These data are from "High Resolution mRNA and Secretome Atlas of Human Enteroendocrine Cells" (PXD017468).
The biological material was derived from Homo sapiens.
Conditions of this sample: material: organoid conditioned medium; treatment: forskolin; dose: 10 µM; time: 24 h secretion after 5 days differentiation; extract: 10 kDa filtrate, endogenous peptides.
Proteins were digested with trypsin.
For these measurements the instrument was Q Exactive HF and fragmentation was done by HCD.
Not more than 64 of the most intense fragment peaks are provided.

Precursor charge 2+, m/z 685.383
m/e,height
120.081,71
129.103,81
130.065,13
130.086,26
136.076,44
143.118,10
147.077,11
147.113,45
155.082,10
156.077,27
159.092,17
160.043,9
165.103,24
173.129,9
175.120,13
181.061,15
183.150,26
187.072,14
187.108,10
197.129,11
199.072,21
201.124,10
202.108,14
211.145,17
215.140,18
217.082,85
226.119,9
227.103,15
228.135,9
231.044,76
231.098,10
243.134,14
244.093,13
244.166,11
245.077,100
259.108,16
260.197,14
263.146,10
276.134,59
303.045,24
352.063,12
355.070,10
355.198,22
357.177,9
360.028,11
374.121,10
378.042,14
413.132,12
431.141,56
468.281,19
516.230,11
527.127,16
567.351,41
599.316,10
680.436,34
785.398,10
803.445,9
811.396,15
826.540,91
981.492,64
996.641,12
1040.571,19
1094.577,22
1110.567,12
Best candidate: DEEGLPEKLVIK
Match probability: 99%
Also possible: none found
Intensity explained: 42% | Bonds covered: 6 of 11 | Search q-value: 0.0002 | Precursor neutral mass: 1368.751 Da | Order taken from the database: D1-E2, P6-V10
Peak assignments:
245.08,b2
826.54,y7
217.08,a2
129.10,y1-H2O
431.14,b4
147.11,y1
567.35,internal-PEKLV
680.44,internal-PEKLVI
130.09,y1-NH3
355.20,internal-PEK
468.28,internal-LPEK
260.20,y2
413.13,b4-H2O
996.64,y9
1110.57,b10
374.12,b3